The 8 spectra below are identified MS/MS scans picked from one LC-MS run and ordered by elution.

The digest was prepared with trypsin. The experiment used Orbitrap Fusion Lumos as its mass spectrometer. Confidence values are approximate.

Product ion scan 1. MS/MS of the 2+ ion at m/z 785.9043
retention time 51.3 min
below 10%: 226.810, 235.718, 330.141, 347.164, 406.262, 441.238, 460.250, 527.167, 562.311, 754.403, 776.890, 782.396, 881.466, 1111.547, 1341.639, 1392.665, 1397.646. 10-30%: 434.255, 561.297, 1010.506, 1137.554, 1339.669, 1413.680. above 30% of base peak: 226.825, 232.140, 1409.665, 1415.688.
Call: (+304.21)-EQGYVETLDGR - very high, 99%
Molecular formula: C61[13C]7H108N16[15N]2O24
Explained intensity: 39%
Annotated peaks: 232.14 y(2), 330.14 y(3)-NH3, 347.16 y(3), 406.26 a(1), 434.26 b(1), 460.25 y(4), 561.30 y(5), 562.31 b(2), 754.40 a(4), 776.89 prec-H2O²⁺, 782.40 b(4), 881.47 b(5), 1010.51 b(6), 1111.55 b(7), 1137.55 y(10), 1339.67 b(9)

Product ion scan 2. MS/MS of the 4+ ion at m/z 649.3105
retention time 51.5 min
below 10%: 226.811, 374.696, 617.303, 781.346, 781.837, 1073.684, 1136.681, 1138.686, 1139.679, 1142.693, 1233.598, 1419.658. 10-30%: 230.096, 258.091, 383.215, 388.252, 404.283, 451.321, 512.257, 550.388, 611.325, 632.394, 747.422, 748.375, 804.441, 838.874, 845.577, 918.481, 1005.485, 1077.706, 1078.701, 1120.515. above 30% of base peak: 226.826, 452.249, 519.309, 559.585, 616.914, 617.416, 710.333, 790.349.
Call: (+304.21)-VDLDGNPC(+57.02)GELDEQHVEHAR - very high, 99%
Molecular formula: C101[13C]7H169N31[15N]2O39S
Explained intensity: 52%
Annotated peaks: 230.10 internal PC(+57.02)-CO, 258.09 internal PC(+57.02), 374.70 y(6)²⁺, 383.22 y(3), 404.28 b(1), 512.26 y(4), 519.31 b(2), 559.59 y(14)³⁺, 611.33 y(5), 617.30 y(10)²⁺, 632.39 b(3), 710.33 y(12)²⁺, 747.42 b(4), 781.35 y(13)-H2O²⁺, 781.84 y(13)-NH3²⁺, 790.35 y(13)²⁺, 804.44 b(5), 838.87 y(14)²⁺, 918.48 b(6), 1005.49 y(8), 1120.52 y(9), 1233.60 y(10), 1419.66 y(12)

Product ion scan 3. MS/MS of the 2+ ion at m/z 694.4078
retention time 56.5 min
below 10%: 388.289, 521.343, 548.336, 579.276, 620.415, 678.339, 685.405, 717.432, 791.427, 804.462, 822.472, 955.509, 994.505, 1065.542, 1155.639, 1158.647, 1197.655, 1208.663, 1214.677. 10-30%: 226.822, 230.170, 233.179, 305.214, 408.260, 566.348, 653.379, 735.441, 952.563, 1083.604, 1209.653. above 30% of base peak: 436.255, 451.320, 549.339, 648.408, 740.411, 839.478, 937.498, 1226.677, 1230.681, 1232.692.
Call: (+304.21)-MLVSSDK(+304.21) - very high, 99%
Molecular formula: C48[13C]14H108N10[15N]4O18S
Explained intensity: 60%
Annotated peaks: 305.21 intact tag, 408.26 a(1), 436.26 b(1), 451.32 y(1), 521.34 a(2), 548.34 y(2)-H2O, 549.34 b(2), 566.35 y(2), 620.42 a(3), 648.41 b(3), 653.38 y(3), 685.41 prec-H2O²⁺, 717.43 b(4)-H2O, 735.44 b(4), 740.41 y(4), 804.46 b(5)-H2O, 822.47 b(5), 839.48 y(5), 937.50 b(6), 952.56 y(6)

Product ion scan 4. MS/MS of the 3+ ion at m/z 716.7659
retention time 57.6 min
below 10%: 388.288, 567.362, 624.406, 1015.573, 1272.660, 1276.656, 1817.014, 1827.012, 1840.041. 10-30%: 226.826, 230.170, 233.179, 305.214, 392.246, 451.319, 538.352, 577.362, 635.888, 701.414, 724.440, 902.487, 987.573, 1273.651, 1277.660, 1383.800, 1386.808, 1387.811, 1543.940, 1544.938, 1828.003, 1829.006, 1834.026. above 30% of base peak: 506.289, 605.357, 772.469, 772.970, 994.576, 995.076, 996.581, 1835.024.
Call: (+304.21)-SNVPAELK(+304.21)YSK(+304.21) - very high, 99%
Molecular formula: C79[13C]21H165N17[15N]6O27
Explained intensity: 40%
Annotated peaks: 305.21 intact tag, 392.25 b(1), 451.32 y(1), 506.29 b(2), 538.35 y(2), 567.36 y(4)²⁺, 577.36 a(3), 605.36 b(3), 701.41 y(3), 724.44 b(8)²⁺, 772.47 y(8)²⁺, 772.97 y(8)²⁺ 13C, 902.49 b(6), 987.57 a(7), 1015.57 b(7), 1543.94 y(8), 1544.94 y(8) 13C

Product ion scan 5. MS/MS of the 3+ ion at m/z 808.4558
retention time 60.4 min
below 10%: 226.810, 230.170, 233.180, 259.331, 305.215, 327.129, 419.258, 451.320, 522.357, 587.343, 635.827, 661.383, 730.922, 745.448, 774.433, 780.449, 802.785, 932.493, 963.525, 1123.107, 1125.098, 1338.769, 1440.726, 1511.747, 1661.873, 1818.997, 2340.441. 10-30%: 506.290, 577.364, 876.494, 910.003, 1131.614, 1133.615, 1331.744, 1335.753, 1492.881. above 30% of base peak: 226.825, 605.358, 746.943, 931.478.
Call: (+304.21)-NSVPNDPK(+304.21)SPFVTSGIR - high, 90%
Molecular formula: C95[13C]14H177N25[15N]4O32
Explained intensity: 58%
Annotated peaks: 305.22 intact tag, 327.13 internal PND, 419.26 b(1), 506.29 b(2), 577.36 a(3), 587.34 b(3)-H2O, 605.36 b(3), 730.92 b(8)²⁺, 746.94 y(11)²⁺, 774.43 b(9)²⁺, 802.79 prec-NH3³⁺, 876.49 y(8), 910.00 y(14)²⁺, 931.48 b(6), 963.53 y(9), 1492.88 y(11), 1819.00 y(14)

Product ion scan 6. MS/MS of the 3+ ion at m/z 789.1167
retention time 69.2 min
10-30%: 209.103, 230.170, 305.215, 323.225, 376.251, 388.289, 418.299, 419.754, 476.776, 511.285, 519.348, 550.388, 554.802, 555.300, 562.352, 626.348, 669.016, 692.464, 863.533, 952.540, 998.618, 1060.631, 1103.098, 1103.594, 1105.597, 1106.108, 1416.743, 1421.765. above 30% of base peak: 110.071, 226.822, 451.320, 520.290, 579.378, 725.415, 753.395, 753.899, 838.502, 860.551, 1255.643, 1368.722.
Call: (+304.21)-ASYVLNSSELHAPLQK(+304.21) - very high, 99%
Molecular formula: C94[13C]14H175N23[15N]4O31
Explained intensity: 61%
Annotated peaks: 110.07 imm(H), 209.10 internal HA, 305.22 intact tag, 376.25 b(1), 451.32 y(1), 562.35 y(2)-NH3, 579.38 y(2), 626.35 b(3), 692.46 y(3), 725.42 b(4), 753.40 b(11)²⁺, 753.90 b(11)²⁺ 13C, 838.50 b(5), 860.55 y(5), 952.54 b(6), 1255.64 b(9), 1368.72 b(10)

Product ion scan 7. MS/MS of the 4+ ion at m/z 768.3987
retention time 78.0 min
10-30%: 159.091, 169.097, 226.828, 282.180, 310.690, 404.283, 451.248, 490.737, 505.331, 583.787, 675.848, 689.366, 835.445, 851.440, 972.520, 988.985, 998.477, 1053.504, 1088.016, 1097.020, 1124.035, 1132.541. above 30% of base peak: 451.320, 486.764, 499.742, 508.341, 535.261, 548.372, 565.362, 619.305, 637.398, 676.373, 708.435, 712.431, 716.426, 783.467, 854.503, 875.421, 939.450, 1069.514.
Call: (+304.21)-VTPNMSTWRPC(+57.02)DQVESAVAWK(+304.21) - very high, 99%
Molecular formula: C123[13C]14H214N32[15N]4O39S2
Explained intensity: 46%
Annotated peaks: 159.09 imm(W), 310.69 y(2)-NH3²⁺, 404.28 b(1), 451.32 y(1), 505.33 b(2), 637.40 y(2), 689.37 b(9)²⁺, 708.44 y(3), 716.43 b(4), 875.42 b(12)²⁺, 939.45 b(13)²⁺, 988.99 b(14)²⁺, 1053.50 b(15)²⁺, 1088.02 b(16)-H2O²⁺, 1097.02 b(16)²⁺, 1124.04 b(17)-NH3²⁺, 1132.54 b(17)²⁺
Likely interfering peptide: (+304.21)-ATGTSEM(+15.99)APALVAAFGGK(+304.21) (3+, m/z 768.42): 508.34 y(2), 565.36 y(3), 712.43 y(4), 783.47 y(5), 851.44 b(6), 854.50 y(6), 998.48 b(7), 1069.51 b(8)

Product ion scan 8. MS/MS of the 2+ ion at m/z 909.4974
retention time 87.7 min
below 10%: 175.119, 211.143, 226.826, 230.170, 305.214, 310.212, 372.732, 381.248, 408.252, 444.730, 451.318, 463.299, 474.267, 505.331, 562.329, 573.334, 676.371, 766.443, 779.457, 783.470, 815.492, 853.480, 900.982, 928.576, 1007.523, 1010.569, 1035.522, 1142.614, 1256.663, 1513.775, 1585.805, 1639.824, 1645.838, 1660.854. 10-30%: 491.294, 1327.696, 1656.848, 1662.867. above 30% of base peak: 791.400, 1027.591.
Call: (+304.21)-WANDPFPIVALDR - very high, 99%
Molecular formula: C79[13C]7H129N19[15N]2O22
Explained intensity: 71%
Annotated peaks: 175.12 y(1), 211.14 internal PI, 305.21 intact tag, 310.21 internal PIV, 381.25 internal PIVA, 463.30 a(1), 474.27 y(4), 491.29 b(1), 562.33 b(2), 573.33 y(5), 676.37 b(3), 766.44 y(7)-NH3, 783.47 y(7), 791.40 b(4), 900.98 prec-NH3²⁺, 1007.52 a(6), 1010.57 y(9)-NH3, 1027.59 y(9), 1035.52 b(6), 1142.61 y(10), 1256.66 y(11), 1327.70 y(12)